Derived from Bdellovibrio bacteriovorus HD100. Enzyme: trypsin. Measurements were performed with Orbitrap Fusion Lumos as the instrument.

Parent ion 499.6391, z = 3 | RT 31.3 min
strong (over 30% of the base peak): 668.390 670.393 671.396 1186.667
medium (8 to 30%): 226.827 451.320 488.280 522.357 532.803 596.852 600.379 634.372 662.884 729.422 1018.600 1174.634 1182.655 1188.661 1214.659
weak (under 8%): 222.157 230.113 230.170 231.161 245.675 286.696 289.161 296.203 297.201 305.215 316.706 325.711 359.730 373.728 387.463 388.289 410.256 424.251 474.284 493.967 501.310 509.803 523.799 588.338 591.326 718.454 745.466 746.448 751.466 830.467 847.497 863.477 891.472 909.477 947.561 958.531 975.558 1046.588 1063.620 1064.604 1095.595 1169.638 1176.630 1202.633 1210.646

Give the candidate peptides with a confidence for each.
1. (tmtpro)-RGVETQAK(tmtpro) (prob. 99%)

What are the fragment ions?
b1^2 231.161
cleaved tag 305.215
y3^2 325.711
b4^2 373.728
b5^2 424.251
y1 451.320
b6^2 488.280
prec-NH3^3 493.967
b2-NH3 501.310
y2 522.357
b7^2 523.799
b3-NH3 600.379
a4 718.454
b4-NH3 729.422
b4 746.448
y4 751.466
b5-NH3 830.467
b5 847.497
y5-NH3 863.477
a6 947.561
b6-NH3 958.531
b6 975.558
a7 1018.600
b7 1046.588

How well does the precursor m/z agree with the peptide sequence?
Calc. m/z 499.6395, error -0.9 ppm.

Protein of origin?
Uncharacterized protein (Bd1012, Q6MP53), residues 499 to 506.

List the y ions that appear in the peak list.
y1, y2, y3 and y4.

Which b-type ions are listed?
b1, b4, b5, b6 and b7.